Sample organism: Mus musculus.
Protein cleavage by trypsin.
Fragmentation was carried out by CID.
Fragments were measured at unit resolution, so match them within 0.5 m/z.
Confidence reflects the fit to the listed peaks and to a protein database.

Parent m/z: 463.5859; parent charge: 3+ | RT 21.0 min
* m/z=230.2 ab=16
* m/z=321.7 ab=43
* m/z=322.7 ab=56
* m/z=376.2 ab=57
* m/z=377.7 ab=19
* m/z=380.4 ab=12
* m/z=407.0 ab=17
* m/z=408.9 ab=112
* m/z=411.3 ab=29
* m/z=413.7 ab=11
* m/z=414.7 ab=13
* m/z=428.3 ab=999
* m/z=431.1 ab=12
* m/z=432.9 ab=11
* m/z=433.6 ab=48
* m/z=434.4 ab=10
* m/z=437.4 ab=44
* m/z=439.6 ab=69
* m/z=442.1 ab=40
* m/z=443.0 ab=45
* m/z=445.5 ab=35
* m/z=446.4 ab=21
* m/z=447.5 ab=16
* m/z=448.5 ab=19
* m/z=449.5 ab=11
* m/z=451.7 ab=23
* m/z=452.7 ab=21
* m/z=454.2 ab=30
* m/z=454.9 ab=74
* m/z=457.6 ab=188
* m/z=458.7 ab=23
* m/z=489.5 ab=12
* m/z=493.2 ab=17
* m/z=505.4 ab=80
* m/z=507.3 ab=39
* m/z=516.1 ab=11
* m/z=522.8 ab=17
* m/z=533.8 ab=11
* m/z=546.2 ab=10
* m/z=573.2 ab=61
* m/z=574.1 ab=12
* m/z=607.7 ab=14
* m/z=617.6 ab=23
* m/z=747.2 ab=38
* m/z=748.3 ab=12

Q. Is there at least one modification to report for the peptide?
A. Yes. To be listed: a TMT 6/10/11-plex tag on the N-terminus and a TMT 6/10/11-plex tag on K8.

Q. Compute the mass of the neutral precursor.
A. With 1.00728 as the proton mass, (m/z − 1.00728) × 3 = 1387.736 Da.

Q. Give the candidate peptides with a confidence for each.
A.
1) (+229.16)-EVDSSHEK(+229.16)	98%

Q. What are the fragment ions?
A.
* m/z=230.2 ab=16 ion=n/a
* m/z=321.7 ab=43 ion=n/a
* m/z=322.7 ab=56 ion=n/a
* m/z=376.2 ab=57 ion=y1
* m/z=377.7 ab=19 ion=n/a
* m/z=380.4 ab=12 ion=n/a
* m/z=407.0 ab=17 ion=n/a
* m/z=408.9 ab=112 ion=y5²⁺
* m/z=411.3 ab=29 ion=n/a
* m/z=413.7 ab=11 ion=n/a
* m/z=414.7 ab=13 ion=n/a
* m/z=428.3 ab=999 ion=n/a
* m/z=431.1 ab=12 ion=n/a
* m/z=432.9 ab=11 ion=n/a
* m/z=433.6 ab=48 ion=n/a
* m/z=434.4 ab=10 ion=n/a
* m/z=437.4 ab=44 ion=n/a
* m/z=439.6 ab=69 ion=n/a
* m/z=442.1 ab=40 ion=n/a
* m/z=443.0 ab=45 ion=n/a
* m/z=445.5 ab=35 ion=n/a
* m/z=446.4 ab=21 ion=n/a
* m/z=447.5 ab=16 ion=n/a
* m/z=448.5 ab=19 ion=n/a
* m/z=449.5 ab=11 ion=n/a
* m/z=451.7 ab=23 ion=n/a
* m/z=452.7 ab=21 ion=n/a
* m/z=454.2 ab=30 ion=n/a
* m/z=454.9 ab=74 ion=n/a
* m/z=457.6 ab=188 ion=n/a
* m/z=458.7 ab=23 ion=n/a
* m/z=489.5 ab=12 ion=n/a
* m/z=493.2 ab=17 ion=n/a
* m/z=505.4 ab=80 ion=y2
* m/z=507.3 ab=39 ion=n/a
* m/z=516.1 ab=11 ion=n/a
* m/z=522.8 ab=17 ion=n/a
* m/z=533.8 ab=11 ion=n/a
* m/z=546.2 ab=10 ion=n/a
* m/z=573.2 ab=61 ion=b3
* m/z=574.1 ab=12 ion=b3 iso1
* m/z=607.7 ab=14 ion=n/a
* m/z=617.6 ab=23 ion=n/a
* m/z=747.2 ab=38 ion=b5
* m/z=748.3 ab=12 ion=b5 iso1